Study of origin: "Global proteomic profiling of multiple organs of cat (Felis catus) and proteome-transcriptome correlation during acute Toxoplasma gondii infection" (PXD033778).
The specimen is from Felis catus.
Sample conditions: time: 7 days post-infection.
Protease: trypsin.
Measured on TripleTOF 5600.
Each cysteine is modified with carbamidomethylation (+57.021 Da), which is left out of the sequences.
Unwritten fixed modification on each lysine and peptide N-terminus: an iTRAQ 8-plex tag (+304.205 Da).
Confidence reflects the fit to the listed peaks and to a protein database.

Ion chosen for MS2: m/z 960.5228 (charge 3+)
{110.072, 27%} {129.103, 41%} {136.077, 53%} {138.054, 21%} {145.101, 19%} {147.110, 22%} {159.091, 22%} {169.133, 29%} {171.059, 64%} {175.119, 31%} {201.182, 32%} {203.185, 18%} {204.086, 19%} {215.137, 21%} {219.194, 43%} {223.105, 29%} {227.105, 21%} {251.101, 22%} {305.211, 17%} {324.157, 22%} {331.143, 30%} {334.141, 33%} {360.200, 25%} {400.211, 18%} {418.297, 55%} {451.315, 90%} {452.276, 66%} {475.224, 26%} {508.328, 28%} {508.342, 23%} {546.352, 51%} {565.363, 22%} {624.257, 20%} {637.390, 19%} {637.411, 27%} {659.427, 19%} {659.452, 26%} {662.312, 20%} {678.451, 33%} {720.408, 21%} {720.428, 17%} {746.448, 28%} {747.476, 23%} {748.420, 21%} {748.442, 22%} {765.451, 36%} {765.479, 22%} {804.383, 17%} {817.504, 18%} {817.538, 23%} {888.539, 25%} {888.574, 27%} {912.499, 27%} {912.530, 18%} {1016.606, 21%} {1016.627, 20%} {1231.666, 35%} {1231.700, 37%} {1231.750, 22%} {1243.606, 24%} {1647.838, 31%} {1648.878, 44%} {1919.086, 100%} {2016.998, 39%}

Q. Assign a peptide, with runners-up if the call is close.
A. IQLSAAQTGGPPEANDLFQWK
Estimated probability: 0.99

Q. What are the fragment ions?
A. 451.315 [y1]; 637.390 [y2]; 765.451 [y3]; 912.530 [y4]; 1648.878 [y11]; 418.297 [b1]; 546.352 [b2]; 659.427 [b3]; 817.504 [b5]; 888.539 [b6]; 1016.606 [b7]; 1231.700 [b10]; 748.420 [y3-NH3]; 624.257 [internal PPEAND]; 159.091 [imm(W)]; 305.211 [intact tag]

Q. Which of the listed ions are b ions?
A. b1, b2, b3, b5, b6, b7 and b10.

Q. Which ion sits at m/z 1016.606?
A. Assignment for m/z 1016.606: b7, i.e. the first 7 residues (IQLSAAQ), charge 1+.